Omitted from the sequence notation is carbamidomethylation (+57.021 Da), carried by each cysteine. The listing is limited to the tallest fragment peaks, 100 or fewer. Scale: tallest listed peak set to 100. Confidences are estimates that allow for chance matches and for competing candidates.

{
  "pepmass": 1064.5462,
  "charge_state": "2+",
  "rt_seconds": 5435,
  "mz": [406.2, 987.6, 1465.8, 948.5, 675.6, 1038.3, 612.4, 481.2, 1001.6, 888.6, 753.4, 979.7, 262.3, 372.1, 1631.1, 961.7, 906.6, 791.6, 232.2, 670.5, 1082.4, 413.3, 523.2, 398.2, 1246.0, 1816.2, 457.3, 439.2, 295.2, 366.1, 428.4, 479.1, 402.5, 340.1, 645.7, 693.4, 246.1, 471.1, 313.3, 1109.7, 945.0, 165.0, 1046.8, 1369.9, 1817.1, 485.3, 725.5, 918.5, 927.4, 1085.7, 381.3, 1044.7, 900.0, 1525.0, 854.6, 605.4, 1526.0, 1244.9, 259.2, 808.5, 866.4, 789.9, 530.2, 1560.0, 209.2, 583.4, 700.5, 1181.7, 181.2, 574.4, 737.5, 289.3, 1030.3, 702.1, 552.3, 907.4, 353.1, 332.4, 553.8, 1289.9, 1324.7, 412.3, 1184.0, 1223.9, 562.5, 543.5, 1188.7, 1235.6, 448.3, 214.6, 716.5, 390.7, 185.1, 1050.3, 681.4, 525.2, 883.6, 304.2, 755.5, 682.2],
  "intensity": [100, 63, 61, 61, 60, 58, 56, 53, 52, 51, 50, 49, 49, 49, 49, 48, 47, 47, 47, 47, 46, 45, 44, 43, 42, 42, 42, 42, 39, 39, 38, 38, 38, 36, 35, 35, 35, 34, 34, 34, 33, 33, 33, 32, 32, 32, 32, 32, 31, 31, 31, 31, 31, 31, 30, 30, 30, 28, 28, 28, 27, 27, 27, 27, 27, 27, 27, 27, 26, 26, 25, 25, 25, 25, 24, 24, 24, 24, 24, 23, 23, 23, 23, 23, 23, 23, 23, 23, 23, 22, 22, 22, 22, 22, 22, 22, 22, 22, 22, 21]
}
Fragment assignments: 262.3 = y2; 406.2 = y4; 675.6 = y7; 888.6 = y9; 1001.6 = y10; 1244.9 = y13; 1560.0 = y16; 1631.1 = y17; 1816.2 = y19; 313.3 = b3; 755.5 = b8; 1525.0 = b16; 332.4 = y3-NH3; 552.3 = b6-NH3; 737.5 = b8-H2O; 866.4 = b9-H2O; 1223.9 = b13-NH3; 1526.0 = b16 isotope; 1817.1 = y19 isotope
Proposed peptide: QIAANAGEEGSVIVNAVVGSDK, 99%
Modified residues: none
Precursor mass error: -1.4 ppm
Matched intensity: 21%
Backbone bonds with an ion: 11 of 21
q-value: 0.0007
Protein match: Chaperonin GroEL (groEL, Q9RWQ9)
Protein positions: 452-473
Taxon: Deinococcus radiodurans
Order taken from the database: Q1-A3, A4-N5, G7-E8, G10-V12, V14-N15, G19-S20, D21-K22

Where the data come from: The protease used was trypsin. For these spectra the fragmentation method was HCD. Fragments were measured at unit resolution, so match them within 0.5 m/z.